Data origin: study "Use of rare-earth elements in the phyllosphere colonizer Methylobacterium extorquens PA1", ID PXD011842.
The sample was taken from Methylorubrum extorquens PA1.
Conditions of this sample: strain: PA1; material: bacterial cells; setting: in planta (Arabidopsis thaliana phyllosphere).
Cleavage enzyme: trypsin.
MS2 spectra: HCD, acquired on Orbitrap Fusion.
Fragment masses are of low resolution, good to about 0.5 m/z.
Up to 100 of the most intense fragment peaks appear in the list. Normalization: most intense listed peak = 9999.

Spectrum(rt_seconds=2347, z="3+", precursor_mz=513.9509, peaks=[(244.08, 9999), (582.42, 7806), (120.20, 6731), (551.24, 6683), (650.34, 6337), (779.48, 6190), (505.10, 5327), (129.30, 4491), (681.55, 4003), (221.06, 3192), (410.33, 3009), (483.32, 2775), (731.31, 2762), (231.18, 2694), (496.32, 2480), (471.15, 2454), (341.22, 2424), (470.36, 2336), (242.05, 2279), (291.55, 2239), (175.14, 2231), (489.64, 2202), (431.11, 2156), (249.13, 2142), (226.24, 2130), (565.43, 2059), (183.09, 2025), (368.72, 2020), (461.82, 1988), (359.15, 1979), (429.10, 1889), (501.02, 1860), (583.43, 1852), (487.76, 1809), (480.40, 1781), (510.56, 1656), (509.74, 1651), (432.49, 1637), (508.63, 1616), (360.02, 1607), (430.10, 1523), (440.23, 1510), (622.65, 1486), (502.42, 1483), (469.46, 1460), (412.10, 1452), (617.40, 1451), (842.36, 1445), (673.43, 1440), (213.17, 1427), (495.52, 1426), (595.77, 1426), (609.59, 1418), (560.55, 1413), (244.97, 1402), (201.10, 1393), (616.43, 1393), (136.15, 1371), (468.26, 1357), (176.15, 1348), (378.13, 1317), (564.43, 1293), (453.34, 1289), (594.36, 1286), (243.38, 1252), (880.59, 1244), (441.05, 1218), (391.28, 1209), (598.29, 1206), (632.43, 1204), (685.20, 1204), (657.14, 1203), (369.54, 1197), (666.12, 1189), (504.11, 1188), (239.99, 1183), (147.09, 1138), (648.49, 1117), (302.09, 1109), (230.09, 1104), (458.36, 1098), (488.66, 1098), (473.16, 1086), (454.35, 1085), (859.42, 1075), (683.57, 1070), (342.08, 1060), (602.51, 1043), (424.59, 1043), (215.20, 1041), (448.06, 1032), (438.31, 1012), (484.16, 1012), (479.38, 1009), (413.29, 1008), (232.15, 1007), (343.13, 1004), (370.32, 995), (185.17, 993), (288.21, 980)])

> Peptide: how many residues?
The peptide has 14 residues.

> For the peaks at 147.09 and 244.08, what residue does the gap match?
The peaks are 96.99 apart, matching proline (P) with residue mass 97.05.

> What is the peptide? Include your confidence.
KLQLVVQDDAADPK [very high, 99%]

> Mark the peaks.
244.08 y2
582.42 b5
681.55 b6
483.32 b4
731.31 y7
341.22 y3-H2O or b6++
359.15 y3
583.43 b5 isotope
616.43 y6
147.09 y1
859.42 y8
484.16 b4 isotope